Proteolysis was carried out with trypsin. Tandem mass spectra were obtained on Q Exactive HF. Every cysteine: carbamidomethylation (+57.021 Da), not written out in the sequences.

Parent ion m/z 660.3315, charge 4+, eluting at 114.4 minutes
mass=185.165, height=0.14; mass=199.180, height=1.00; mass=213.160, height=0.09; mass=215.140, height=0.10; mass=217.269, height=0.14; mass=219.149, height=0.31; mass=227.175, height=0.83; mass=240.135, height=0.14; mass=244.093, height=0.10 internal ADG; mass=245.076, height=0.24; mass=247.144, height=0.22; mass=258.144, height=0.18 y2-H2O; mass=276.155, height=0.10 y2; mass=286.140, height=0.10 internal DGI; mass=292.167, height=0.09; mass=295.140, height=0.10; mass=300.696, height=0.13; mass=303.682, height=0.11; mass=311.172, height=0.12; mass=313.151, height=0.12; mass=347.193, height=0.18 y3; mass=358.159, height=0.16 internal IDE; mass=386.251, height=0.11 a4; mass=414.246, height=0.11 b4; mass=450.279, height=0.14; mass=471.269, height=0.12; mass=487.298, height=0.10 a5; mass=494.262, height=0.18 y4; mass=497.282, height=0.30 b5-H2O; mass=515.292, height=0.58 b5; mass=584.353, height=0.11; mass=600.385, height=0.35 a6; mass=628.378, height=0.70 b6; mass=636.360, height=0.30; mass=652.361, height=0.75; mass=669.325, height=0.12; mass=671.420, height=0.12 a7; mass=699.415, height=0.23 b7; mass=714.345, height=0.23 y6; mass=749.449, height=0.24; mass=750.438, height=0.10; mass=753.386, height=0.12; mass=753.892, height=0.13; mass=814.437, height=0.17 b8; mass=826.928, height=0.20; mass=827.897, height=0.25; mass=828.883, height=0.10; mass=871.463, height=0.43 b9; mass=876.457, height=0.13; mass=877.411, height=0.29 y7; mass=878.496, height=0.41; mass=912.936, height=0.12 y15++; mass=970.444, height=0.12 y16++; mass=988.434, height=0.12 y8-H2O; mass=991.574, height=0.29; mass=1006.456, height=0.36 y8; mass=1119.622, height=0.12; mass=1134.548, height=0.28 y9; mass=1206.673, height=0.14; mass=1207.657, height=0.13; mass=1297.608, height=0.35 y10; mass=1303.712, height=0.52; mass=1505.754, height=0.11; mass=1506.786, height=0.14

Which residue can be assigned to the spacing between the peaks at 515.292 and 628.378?
Here the gap is 113.086, a match for leucine or isoleucine (L/I) with its residue mass of 113.084.

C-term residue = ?
K, lysine.

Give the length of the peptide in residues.
A total of 23 residues.

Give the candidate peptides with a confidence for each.
SRGLTLADGIDEIYKEYGYFAEK
Confidence: 99%
Looks chimeric with: ILVFSDPSQIEIWFRK (3+, m/z 660.03): b2 227.175, y3 450.279, y4 636.360, y5 749.449, y7 991.574, y10 1303.712